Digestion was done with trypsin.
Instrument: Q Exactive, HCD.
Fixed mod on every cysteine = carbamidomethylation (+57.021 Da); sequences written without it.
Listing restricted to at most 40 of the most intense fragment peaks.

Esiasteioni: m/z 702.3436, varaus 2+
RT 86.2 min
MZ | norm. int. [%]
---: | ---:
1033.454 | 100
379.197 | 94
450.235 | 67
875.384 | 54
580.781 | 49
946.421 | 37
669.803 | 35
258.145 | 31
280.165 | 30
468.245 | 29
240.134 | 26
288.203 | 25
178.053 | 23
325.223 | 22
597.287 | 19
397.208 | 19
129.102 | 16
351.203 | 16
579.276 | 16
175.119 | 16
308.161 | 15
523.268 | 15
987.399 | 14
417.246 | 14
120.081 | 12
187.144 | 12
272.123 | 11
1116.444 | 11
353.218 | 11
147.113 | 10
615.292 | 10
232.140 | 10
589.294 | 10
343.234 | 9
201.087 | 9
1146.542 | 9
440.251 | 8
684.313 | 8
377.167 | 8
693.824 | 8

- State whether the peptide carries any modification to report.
  The answer is no.

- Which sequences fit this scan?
  VGTISAGNDEEVGR
P(correct): 99%

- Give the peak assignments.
  a2 129.102, y1 175.119, y2 232.140, b3-H2O 240.134, b3 258.145, b4-H2O 353.218, b5-H2O 440.251, y5 589.294, y12-H2O++ 615.292, parent-NH3++ 693.824, y8 875.384, y9 946.421, y10 1033.454, y11 1146.542

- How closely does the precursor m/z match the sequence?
  m/z calculated: 702.3417. Resulting error: +2.7 ppm.

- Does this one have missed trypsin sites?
  There are none.

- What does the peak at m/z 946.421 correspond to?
  m/z 946.421 is due to y9, that is, the last 9 residues (AGNDEEVGR), charge 1+.

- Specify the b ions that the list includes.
  b3.